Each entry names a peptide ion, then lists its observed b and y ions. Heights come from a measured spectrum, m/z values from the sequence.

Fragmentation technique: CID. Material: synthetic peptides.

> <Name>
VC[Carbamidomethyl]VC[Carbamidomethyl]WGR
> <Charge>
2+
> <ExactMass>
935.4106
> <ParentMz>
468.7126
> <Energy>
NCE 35
peak_mz & relative abundance & label \\
232.140 & 1000 & y2 \\
260.106 & 3401 & b2 \\
359.175 & 1200 & b3 \\
418.220 & 1000 & y3 \\
419.178 & 2200 & y6^2 \\
519.205 & 400 & b4 \\
578.250 & 4299 & y4 \\
677.319 & 10000 & y5 \\
705.285 & 200 & b5 \\
837.349 & 600 & y6 \\

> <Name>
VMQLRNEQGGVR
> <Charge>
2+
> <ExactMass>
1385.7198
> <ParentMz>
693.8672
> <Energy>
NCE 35
peak_mz & relative abundance & label \\
231.116 & 300 & b2 \\
274.187 & 200 & y2 \\
331.209 & 600 & y3 \\
359.175 & 1600 & b3 \\
371.705 & 900 & b6^2 \\
380.191 & 100 & y7^2 \\
388.230 & 1801 & y4 \\
436.226 & 200 & b7^2 \\
458.241 & 500 & y8^2 \\
472.259 & 500 & b4 \\
500.256 & 600 & b8^2 \\
514.783 & 1200 & y9^2 \\
516.289 & 8301 & y5 \\
528.766 & 300 & b9^2 \\
557.277 & 500 & b10^2 \\
578.813 & 1600 & y10^2 \\
606.811 & 900 & b11^2 \\
628.360 & 2700 & b5 \\
644.333 & 1100 & y11^2 \\
645.331 & 2800 & y6 \\
742.403 & 2200 & b6 \\
759.374 & 6602 & y7 \\
871.445 & 10000 & b7 \\
915.476 & 200 & y8 \\
999.504 & 3101 & b8 \\
1028.560 & 400 & y9 \\
1056.526 & 1400 & b9 \\
1113.547 & 2100 & b10 \\
1212.615 & 5000 & b11 \\

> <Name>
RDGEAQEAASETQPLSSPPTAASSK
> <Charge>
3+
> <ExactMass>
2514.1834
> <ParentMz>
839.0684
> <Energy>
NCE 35
peak_mz & relative abundance & label \\
321.177 & 400 & y3 \\
379.706 & 300 & y8^2 \\
392.214 & 400 & y4 \\
429.191 & 200 & b8^2 \\
458.199 & 200 & b4 \\
463.251 & 300 & y5 \\
464.710 & 200 & b9^2 \\
508.226 & 200 & b10^2 \\
529.237 & 100 & b5 \\
564.299 & 800 & y6 \\
571.806 & 5801 & y12^2 \\
572.747 & 1200 & b11^2 \\
623.271 & 800 & b12^2 \\
635.836 & 600 & y13^2 \\
657.295 & 400 & b6 \\
661.352 & 400 & y7 \\
686.359 & 400 & y14^2 \\
687.300 & 6401 & b13^2 \\
735.826 & 500 & b14^2 \\
750.881 & 100 & y15^2 \\
758.404 & 9399 & y8 \\
786.338 & 500 & b7 \\
792.368 & 3201 & b15^2 \\
794.397 & 700 & y16^2 \\
829.915 & 600 & y17^2 \\
845.436 & 1000 & y9 \\
857.375 & 1000 & b8 \\
865.434 & 300 & y18^2 \\
879.400 & 4500 & b17^2 \\
928.412 & 1700 & b9 \\
929.955 & 500 & y19^2 \\
932.468 & 3101 & y10 \\
1015.444 & 300 & b10 \\
1026.977 & 500 & b20^2 \\
1029.503 & 100 & y21^2 \\
1045.552 & 700 & y11 \\
1062.496 & 700 & b21^2 \\
1098.014 & 1300 & b22^2 \\
1122.535 & 100 & y23^2 \\
1141.530 & 800 & b23^2 \\
1142.605 & 10000 & y12 \\
1144.487 & 2500 & b11 \\
1185.046 & 300 & b24^2 \\
1245.534 & 500 & b12 \\
1270.664 & 500 & y13 \\
1371.711 & 200 & y14 \\
1373.593 & 3401 & b13 \\

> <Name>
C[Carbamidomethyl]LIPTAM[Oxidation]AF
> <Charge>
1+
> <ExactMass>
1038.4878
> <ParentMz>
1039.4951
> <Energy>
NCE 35
peak_mz & relative abundance & label \\
384.159 & 100 & y3 \\
387.206 & 100 & b3 \\
653.296 & 10000 & y6 \\
656.344 & 700 & b6 \\
766.380 & 700 & y7 \\
803.379 & 900 & b7 \\
874.416 & 1801 & b8 \\

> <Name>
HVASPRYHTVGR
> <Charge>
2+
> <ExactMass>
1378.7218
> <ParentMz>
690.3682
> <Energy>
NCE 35
peak_mz & relative abundance & label \\
232.140 & 667 & y2 \\
237.135 & 10000 & b2 \\
308.172 & 2000 & b3 \\
331.209 & 1333 & y3 \\
395.204 & 2666 & b4 \\
432.257 & 2000 & y4 \\
444.744 & 1333 & y7^2 \\
493.270 & 2666 & y8^2 \\
525.267 & 2000 & b9^2 \\
536.786 & 3333 & y9^2 \\
569.315 & 3333 & y5 \\
572.305 & 5332 & y10^2 \\
574.802 & 3333 & b10^2 \\
603.312 & 667 & b11^2 \\
621.839 & 6665 & y11^2 \\
648.358 & 6665 & b6 \\
732.379 & 6001 & y6 \\
811.421 & 3333 & b7 \\
948.480 & 3999 & b8 \\
985.533 & 2000 & y8 \\
1049.528 & 1333 & b9 \\
1072.565 & 2000 & y9 \\
1143.602 & 1333 & y10 \\
1148.596 & 1333 & b10 \\
1205.617 & 7334 & b11 \\

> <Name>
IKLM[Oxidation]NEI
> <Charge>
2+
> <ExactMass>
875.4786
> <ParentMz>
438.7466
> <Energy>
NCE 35
peak_mz & relative abundance & label \\
132.102 & 1500 & y1 \\
242.186 & 4900 & b2 \\
251.657 & 300 & b4^2 \\
261.145 & 500 & y2 \\
308.678 & 400 & b5^2 \\
355.270 & 600 & b3 \\
373.199 & 6602 & b6^2 \\
375.187 & 2500 & y3 \\
382.205 & 200 & y6^2 \\
502.306 & 3301 & b4 \\
522.223 & 700 & y4 \\
616.349 & 1000 & b5 \\
635.307 & 10000 & y5 \\
745.391 & 9502 & b6 \\
763.402 & 1899 & y6 \\

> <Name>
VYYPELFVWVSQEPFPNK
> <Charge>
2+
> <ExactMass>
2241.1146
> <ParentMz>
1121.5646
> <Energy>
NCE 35
peak_mz & relative abundance & label \\
358.208 & 1600 & y3 \\
426.202 & 200 & b3 \\
505.277 & 200 & y4 \\
602.330 & 3799 & y5 \\
652.298 & 200 & b5 \\
665.843 & 300 & y11^2 \\
731.372 & 1801 & y6 \\
765.382 & 1400 & b6 \\
795.919 & 200 & y13^2 \\
859.431 & 1500 & y7 \\
860.441 & 600 & y14^2 \\
908.967 & 10000 & y15^2 \\
912.450 & 2500 & b7 \\
946.463 & 8398 & y8 \\
990.499 & 7598 & y16^2 \\
1011.519 & 4700 & b8 \\
1045.531 & 4099 & y9 \\
1072.030 & 200 & y17^2 \\
1197.598 & 2600 & b9 \\
1231.611 & 9399 & y10 \\
1296.666 & 3799 & b10 \\
1330.679 & 3701 & y11 \\
1383.698 & 600 & b11 \\
1477.747 & 2700 & y12 \\
1511.757 & 1000 & b12 \\
1590.832 & 700 & y13 \\
1640.800 & 2300 & b13 \\
1719.874 & 100 & y14 \\
1816.927 & 1400 & y15 \\
1884.921 & 1200 & b15 \\
1981.974 & 100 & b16 \\

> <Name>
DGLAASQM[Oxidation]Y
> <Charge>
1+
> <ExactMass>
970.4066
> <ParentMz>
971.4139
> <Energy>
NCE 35
peak_mz & relative abundance & label \\
286.140 & 200 & b3 \\
329.117 & 3301 & y2 \\
357.177 & 400 & b4 \\
428.214 & 1200 & b5 \\
457.175 & 2800 & y3 \\
515.246 & 1000 & b6 \\
544.207 & 7700 & y4 \\
615.244 & 5801 & y5 \\
643.305 & 4500 & b7 \\
686.281 & 5298 & y6 \\
790.340 & 10000 & b8 \\
799.365 & 1500 & y7 \\
856.387 & 900 & y8 \\

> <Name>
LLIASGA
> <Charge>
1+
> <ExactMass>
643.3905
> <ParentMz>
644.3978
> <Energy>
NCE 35
peak_mz & relative abundance & label \\
227.175 & 900 & b2 \\
234.108 & 300 & y3 \\
305.146 & 800 & y4 \\
340.259 & 1100 & b3 \\
411.297 & 1801 & b4 \\
418.230 & 4099 & y5 \\
498.329 & 2300 & b5 \\
531.314 & 400 & y6 \\
555.350 & 10000 & b6 \\

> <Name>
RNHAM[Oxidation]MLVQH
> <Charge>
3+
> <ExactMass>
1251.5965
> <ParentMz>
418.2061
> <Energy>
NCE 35
peak_mz & relative abundance & label \\
136.079 & 345 & b2^2 \\
156.077 & 5518 & y1 \\
204.609 & 1552 & b3^2 \\
240.127 & 4312 & b4^2 \\
248.648 & 517 & y4^2 \\
271.151 & 690 & b2 \\
284.135 & 517 & y2 \\
314.168 & 10000 & y5^2 \\
379.165 & 7588 & b6^2 \\
383.204 & 2932 & y3 \\
387.685 & 1207 & y6^2 \\
408.210 & 5347 & b3 \\
423.204 & 862 & y7^2 \\
435.707 & 8794 & b7^2 \\
479.247 & 2069 & b4 \\
485.241 & 5688 & b8^2 \\
491.733 & 1035 & y8^2 \\
496.288 & 2932 & y4 \\
548.755 & 6206 & y9^2 \\
626.283 & 690 & b5 \\
627.328 & 4138 & y5 \\
757.323 & 690 & b6 \\
774.364 & 1035 & y6 \\
870.407 & 690 & b7 \\
969.476 & 1035 & b8 \\

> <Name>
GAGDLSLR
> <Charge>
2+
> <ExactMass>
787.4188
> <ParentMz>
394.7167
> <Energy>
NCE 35
peak_mz & relative abundance & label \\
129.066 & 2683 & b2 \\
175.119 & 610 & y1 \\
186.087 & 732 & b3 \\
244.663 & 366 & y4^2 \\
288.203 & 1097 & y2 \\
301.114 & 2439 & b4 \\
302.177 & 366 & y5^2 \\
330.687 & 854 & y6^2 \\
366.206 & 4268 & y7^2 \\
375.235 & 5244 & y3 \\
414.198 & 2927 & b5 \\
488.319 & 3901 & y4 \\
501.230 & 1586 & b6 \\
603.346 & 1219 & y5 \\
614.314 & 366 & b7 \\
660.367 & 10000 & y6 \\